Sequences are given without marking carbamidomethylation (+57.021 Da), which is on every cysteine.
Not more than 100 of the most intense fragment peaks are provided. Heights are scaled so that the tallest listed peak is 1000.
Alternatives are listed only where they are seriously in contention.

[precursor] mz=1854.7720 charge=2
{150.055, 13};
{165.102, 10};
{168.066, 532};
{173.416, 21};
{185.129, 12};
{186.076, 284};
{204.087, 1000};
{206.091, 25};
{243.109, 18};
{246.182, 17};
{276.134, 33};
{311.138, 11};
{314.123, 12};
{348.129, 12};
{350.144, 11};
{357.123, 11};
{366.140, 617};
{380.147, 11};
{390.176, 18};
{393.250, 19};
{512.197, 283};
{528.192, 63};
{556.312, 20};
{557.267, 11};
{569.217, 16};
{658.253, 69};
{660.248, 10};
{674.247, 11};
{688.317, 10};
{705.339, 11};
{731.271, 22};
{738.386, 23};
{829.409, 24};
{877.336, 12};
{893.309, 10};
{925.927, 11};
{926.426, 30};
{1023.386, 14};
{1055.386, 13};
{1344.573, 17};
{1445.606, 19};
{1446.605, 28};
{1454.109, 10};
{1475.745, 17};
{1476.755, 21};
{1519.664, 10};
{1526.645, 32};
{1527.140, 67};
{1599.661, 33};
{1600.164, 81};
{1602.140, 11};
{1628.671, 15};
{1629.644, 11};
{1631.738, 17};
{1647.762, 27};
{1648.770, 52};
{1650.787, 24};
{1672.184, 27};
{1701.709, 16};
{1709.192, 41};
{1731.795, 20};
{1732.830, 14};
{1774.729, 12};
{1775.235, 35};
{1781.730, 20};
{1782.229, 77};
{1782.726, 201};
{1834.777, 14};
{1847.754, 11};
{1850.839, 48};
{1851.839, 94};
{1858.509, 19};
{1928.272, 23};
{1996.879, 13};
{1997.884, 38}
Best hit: no reliable match

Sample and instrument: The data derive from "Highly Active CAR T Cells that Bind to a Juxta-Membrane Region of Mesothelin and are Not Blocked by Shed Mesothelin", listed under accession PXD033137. The sample comes from Homo sapiens. The study maps the protease cleavage sites that release shed mesothelin (MSLN) from cells, to support an antibody and CAR T cells that bind the juxta-membrane region. Shed MSLN was immunoaffinity-purified from patient ascites, fractionated and trypsin-digested to identify its C-terminal ends by LC-MS. Sample conditions: extract: anti-MSLN affinity-purified shed MSLN, trypsin digest; fraction: fraction 5. The proteins were cleaved with trypsin. The mass spectrometer was Orbitrap Fusion.